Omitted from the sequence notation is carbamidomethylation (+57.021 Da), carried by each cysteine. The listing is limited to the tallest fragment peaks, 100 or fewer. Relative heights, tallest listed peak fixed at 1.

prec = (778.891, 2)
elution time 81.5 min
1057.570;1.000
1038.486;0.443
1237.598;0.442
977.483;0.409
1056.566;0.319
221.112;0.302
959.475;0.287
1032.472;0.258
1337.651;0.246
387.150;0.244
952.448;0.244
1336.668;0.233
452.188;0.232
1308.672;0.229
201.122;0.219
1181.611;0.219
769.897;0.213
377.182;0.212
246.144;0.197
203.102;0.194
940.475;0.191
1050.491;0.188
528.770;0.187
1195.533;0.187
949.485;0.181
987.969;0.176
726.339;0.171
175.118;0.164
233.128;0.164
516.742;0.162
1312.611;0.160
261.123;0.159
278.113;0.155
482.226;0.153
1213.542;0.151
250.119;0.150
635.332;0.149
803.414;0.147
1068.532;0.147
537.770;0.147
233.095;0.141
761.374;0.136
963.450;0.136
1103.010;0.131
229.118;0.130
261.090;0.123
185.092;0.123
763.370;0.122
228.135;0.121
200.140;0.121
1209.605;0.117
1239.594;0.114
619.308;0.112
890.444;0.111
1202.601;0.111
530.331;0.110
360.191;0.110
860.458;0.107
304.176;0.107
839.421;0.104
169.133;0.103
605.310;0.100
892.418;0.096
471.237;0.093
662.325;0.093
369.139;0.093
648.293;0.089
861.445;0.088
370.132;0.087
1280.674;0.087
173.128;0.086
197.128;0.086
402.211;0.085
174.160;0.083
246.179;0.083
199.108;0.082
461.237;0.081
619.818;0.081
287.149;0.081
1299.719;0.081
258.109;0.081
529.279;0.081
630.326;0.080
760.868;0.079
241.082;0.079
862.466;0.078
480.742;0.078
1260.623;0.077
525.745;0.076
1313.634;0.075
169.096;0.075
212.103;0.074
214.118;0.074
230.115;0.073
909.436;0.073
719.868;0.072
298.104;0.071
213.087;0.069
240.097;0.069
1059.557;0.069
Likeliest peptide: FRPSFPASSPYVTT
Posterior probability: 0.99
Modified residues: none; Calculated mass: 1555.7671 Da; Intensity explained: 25%; Backbone bonds with an ion: 8 of 13; Cleavage: one end was not made by the enzyme
Fragment ions:
203.10  y2-H2O
221.11  y2
287.15  b2-NH3
304.18  b2
360.19  internal PYV
402.21  b7++
461.24  internal PYVT
471.24  b4-NH3
528.77  b10-H2O++
537.77  b10++
619.31  b11++
635.33  b5
803.41  b7
890.44  b8
949.49  a9
959.48  b9-H2O
977.48  b9
1209.61  a11
1237.60  b11
1308.67  a12
1336.67  b12

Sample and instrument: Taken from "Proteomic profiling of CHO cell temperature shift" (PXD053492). Organism of origin: Cricetulus griseus. Experimental condition: strain: CHO-K1 (monoclonal antibody producing); material: cells; medium: SFM-II; treatment: temperature shift to 31 °C. Proteins were digested with trypsin. These are HCD spectra acquired on Orbitrap Eclipse.